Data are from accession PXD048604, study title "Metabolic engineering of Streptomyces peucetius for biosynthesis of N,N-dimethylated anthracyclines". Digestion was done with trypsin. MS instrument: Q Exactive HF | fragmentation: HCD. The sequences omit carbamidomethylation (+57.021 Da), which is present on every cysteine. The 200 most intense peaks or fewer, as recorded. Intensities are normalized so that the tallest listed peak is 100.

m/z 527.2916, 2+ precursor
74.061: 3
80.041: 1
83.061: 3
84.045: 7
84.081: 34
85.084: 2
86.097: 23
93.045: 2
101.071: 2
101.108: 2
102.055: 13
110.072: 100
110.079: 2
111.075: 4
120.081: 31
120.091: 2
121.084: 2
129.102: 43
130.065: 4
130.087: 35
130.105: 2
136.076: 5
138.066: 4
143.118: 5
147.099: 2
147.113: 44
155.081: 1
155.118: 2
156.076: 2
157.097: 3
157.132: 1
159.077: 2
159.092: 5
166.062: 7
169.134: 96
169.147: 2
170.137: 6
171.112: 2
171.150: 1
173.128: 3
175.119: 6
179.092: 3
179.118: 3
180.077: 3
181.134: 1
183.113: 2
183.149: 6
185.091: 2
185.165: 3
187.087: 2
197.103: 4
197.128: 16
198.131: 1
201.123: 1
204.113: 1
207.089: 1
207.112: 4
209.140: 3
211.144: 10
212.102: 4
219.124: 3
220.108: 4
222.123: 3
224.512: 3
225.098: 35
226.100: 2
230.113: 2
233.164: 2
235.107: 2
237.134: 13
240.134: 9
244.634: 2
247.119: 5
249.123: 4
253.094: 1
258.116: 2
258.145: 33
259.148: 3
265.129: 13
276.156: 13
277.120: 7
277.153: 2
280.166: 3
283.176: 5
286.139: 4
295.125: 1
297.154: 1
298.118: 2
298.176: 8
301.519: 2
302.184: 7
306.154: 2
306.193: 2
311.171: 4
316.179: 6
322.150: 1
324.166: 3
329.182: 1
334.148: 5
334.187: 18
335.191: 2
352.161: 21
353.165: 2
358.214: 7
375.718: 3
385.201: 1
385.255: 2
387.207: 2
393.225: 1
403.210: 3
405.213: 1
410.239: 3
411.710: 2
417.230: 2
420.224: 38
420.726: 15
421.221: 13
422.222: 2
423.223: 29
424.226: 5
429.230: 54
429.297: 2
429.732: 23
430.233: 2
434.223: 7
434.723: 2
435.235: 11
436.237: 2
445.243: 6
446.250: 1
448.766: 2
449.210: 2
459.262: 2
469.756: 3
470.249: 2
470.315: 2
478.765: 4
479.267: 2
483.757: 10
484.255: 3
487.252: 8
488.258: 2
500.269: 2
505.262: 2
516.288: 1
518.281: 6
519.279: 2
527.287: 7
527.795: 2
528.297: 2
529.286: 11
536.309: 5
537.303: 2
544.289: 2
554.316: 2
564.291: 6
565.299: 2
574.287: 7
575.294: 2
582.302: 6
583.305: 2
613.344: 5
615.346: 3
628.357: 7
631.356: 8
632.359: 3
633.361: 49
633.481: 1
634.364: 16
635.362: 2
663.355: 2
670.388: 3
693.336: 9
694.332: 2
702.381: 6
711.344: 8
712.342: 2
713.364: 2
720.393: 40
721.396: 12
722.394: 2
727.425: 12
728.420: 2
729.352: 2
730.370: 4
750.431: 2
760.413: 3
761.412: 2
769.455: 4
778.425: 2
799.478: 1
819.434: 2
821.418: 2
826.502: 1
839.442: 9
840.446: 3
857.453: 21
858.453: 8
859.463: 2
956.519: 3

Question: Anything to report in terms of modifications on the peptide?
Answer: No modifications to list.

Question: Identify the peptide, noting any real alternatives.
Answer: PVHSPIFEK
Assignment confidence: 0.99

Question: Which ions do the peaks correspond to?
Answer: imm. E-H2O (84.05) | imm. K-NH3 (84.08) | imm. K-NH3+i (85.08) | imm. L/I (86.10) | imm. K (101.11) | imm. E (102.06) | imm. H (110.07) | imm. H+i (111.08) | imm. F (120.08) | imm. F+i (121.08) | y1-H2O (129.10) | y1-NH3 (130.09) | y1-H2O+i (130.11) | y1 (147.11) | internal SP-CO (157.10) | a2 (169.13) | a2+i (170.14) | b2-H2O (179.12) | internal PI-CO (183.15) | internal SP (185.09) | internal HS-CO (197.10) | b2 (197.13) | b2+i (198.13) | internal HS-H2O (207.09) | internal VH-CO (209.14) | internal PI (211.14) | internal HS (225.10) | internal HS+i (226.10) | internal VH (237.13) | internal FE-CO (249.12) | y2-H2O (258.15) | y2-H2O+i (259.15) | y2 (276.16) | internal FE (277.12) | internal SPI-H2O (280.17) | internal SPI (298.18) | internal VHS-H2O (306.15) | a3 (306.19) | b6^2 (316.18) | internal HSP (322.15) | internal VHS (324.17) | b3 (334.19) | b3+i (335.19) | internal PIF (358.21) | a4 (393.23) | b4-H2O (403.21) | y3-H2O (405.21) | y7-H2O^2 (420.22) | y7-H2O^2+i (420.73) | b4 (421.22) | b4+i (422.22) | y3 (423.22) | y3+i (424.23) | y7^2 (429.23) | y7^2+i (429.73) | y7^2+2i (430.23) | internal HSPI (435.24) | internal HSPI+i (436.24) | internal SPIF (445.24) | internal SPIF+i (446.25) | y8-H2O^2 (469.76) | y8-NH3^2 (470.25) | y8^2 (478.77) | y8^2+i (479.27) | internal PIFE (487.25) | internal PIFE+i (488.26) | p^2 (527.29) | y4 (536.31) | b6-H2O (613.34) | y5-H2O (615.35) | b6 (631.36) | b6+i (632.36) | y5 (633.36) | y5+i (634.36) | y5+2i (635.36) | y6-H2O (702.38) | y6 (720.39) | y6+i (721.40) | y6+2i (722.39) | a7 (750.43) | b7-H2O (760.41) | b7-H2O+i (761.41) | b7 (778.43) | y7-H2O (839.44) | y7-H2O+i (840.45) | y7 (857.45) | y7+i (858.45) | y7+2i (859.46) | y8 (956.52)

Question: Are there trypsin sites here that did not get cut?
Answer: No site was missed.

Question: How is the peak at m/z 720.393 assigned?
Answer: That's y6 at m/z 720.393, in other words the last 6 residues (SPIFEK), charge 1+.

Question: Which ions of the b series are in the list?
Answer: b2, b3, b4, b6 and b7.